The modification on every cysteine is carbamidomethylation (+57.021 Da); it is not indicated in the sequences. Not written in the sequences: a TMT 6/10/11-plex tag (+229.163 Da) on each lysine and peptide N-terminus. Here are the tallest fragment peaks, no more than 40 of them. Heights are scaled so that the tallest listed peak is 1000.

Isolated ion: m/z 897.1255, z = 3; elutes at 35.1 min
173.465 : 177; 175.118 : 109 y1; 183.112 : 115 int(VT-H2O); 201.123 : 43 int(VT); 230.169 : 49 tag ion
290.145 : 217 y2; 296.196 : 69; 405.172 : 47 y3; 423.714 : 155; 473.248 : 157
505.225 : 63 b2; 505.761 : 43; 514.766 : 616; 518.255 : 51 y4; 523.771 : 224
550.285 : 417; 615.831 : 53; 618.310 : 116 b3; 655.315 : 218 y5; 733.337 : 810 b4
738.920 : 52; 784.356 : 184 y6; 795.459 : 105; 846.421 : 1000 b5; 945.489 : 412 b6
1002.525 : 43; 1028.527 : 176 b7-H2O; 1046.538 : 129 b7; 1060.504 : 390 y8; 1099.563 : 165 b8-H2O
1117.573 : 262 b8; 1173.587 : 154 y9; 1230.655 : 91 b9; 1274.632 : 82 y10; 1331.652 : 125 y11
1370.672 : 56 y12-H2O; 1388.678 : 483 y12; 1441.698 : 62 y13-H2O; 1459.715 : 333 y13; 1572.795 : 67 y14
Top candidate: CDIDLVTALAGGTIYIEHLDDR, probability 99%
Protein match: Mitochondrial protein import protein mas5-like protein (CTHT_0067190, G0SGQ5)
Observed mass: 2688.355 Da

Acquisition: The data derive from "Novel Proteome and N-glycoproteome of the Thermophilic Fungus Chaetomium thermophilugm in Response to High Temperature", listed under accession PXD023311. Species sampled: Thermochaetoides thermophila. The study asks how the thermophilic fungus Chaetomium thermophilum adapts to high temperature. Mycelia grown for 3 days at the minimum, optimum and maximum growth temperatures (30, 50 and 55 °C) were compared by TMT-labelled quantitative proteomics and HILIC-enriched N-glycoproteomics. The sample: strain: CGMCC 3.17990; material: mycelium; medium: CCM medium; time: 3 days growth; temperature: 30, 50 and 55 °C mixed in one TMT set; fraction: 15. The enzyme used for digestion was trypsin. Spectra were acquired by HCD fragmentation; the instrument was Q Exactive Plus.